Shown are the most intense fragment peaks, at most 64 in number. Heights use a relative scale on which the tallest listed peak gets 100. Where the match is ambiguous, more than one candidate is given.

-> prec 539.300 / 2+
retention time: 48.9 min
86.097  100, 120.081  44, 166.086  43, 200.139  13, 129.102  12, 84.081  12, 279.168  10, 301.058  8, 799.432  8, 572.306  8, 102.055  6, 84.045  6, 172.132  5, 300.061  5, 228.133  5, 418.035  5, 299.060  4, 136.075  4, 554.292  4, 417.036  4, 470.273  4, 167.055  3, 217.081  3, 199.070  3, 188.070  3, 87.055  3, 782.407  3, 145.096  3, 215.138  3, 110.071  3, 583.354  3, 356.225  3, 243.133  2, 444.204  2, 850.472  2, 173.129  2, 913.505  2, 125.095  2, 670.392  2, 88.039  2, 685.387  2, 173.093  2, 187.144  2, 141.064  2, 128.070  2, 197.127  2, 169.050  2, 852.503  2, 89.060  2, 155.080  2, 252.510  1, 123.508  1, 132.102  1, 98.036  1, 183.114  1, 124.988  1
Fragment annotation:
166.086	y1 +F
279.168	y2 +L
850.472	y7
228.133	b2 +NL
356.225	b3 +K
470.273	b4 +N
583.354	b5 +I
670.392	b6 +S
799.432	b7 +E
782.407	b7-NH3
87.055	a1
200.139	a2
199.070	int(SE-H2O)
215.138	int(EL-CO)
217.081	int(SE)
243.133	int(EL)
444.204	int(NISE)
84.045	imm. E-H2O
84.081	imm. K-NH3
86.097	imm. L/I
102.055	imm. E
120.081	imm. F
Match: NLKNISELF (prob. 99%)
Modified residues: none
Calculated mass: 1076.5866 Da
Explained intensity: 73%
Cleavages seen: 7 of 8
Observed mass: 1076.585 Da
Residues whose order the peaks leave open: N1-L2

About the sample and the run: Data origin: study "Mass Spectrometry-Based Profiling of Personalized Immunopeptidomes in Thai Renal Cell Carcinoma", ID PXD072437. Organism: Homo sapiens. Immunopeptidomes of renal cell carcinoma tumours from 13 patients were profiled to find tumour-specific HLA class I ligands and neoantigens. Patient exome sequencing gave personalised protein databases. Peptides were identified by database search and de novo sequencing, and each tumour's peptides were fractionated and run as a fraction series. Peptides analyzed as is, no protease digest. The mass spectrometer used for acquisition was Q Exactive HF.